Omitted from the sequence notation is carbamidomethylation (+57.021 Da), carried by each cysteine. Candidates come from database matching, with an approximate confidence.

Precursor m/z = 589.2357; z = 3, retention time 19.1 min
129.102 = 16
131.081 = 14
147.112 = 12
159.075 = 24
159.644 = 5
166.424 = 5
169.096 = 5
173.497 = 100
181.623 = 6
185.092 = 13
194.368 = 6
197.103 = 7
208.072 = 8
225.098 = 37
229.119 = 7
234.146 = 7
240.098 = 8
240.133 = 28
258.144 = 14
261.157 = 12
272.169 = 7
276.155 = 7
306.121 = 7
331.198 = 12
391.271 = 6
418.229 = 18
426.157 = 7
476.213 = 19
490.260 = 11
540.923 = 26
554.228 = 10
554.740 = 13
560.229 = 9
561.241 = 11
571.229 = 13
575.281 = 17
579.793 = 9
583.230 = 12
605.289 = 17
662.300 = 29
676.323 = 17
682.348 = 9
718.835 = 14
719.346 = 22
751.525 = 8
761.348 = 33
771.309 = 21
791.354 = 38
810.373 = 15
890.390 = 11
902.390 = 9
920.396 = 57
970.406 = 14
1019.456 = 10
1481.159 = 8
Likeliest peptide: SHTSDMHCGYGDSPSK
Confidence in the match: high
Calculated mass: 1764.6832 Da; Precursor error: +1.2 ppm; Matched intensity: 20%; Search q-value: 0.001; Protein: Adenylyl cyclase-associated protein 1 (Cap1, P40124); Measured neutral mass: 1764.685 Da; Specificity: one end was not made by the enzyme
What each peak is:
129.102 = 16 (y1-H2O)
131.081 = 14 (?)
147.112 = 12 (y1)
159.075 = 24 (?)
159.644 = 5 (?)
166.424 = 5 (?)
169.096 = 5 (?)
173.497 = 100 (?)
181.623 = 6 (?)
185.092 = 13 (?)
194.368 = 6 (?)
197.103 = 7 (a2)
208.072 = 8 (?)
225.098 = 37 (b2)
229.119 = 7 (?)
234.146 = 7 (y2)
240.098 = 8 (?)
240.133 = 28 (?)
258.144 = 14 (?)
261.157 = 12 (?)
272.169 = 7 (?)
276.155 = 7 (?)
306.121 = 7 (?)
331.198 = 12 (y3)
391.271 = 6 (?)
418.229 = 18 (y4)
426.157 = 7 (?)
476.213 = 19 (?)
490.260 = 11 (?)
540.923 = 26 (?)
554.228 = 10 (y10 2+)
554.740 = 13 (?)
560.229 = 9 (?)
561.241 = 11 (?)
571.229 = 13 (?)
575.281 = 17 (?)
579.793 = 9 (?)
583.230 = 12 (parent-H2O 3+)
605.289 = 17 (?)
662.300 = 29 (?)
676.323 = 17 (?)
682.348 = 9 (?)
718.835 = 14 (?)
719.346 = 22 (?)
751.525 = 8 (?)
761.348 = 33 (?)
771.309 = 21 (y14 2+)
791.354 = 38 (?)
810.373 = 15 (y8)
890.390 = 11 (?)
902.390 = 9 (?)
920.396 = 57 (?)
970.406 = 14 (y9)
1019.456 = 10 (?)
1481.159 = 8 (?)

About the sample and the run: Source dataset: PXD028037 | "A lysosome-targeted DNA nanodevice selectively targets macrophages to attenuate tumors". The sample was obtained from Mus musculus. The proteins underwent trypsin digestion. MS/MS on Orbitrap Fusion Lumos, fragmentation by HCD.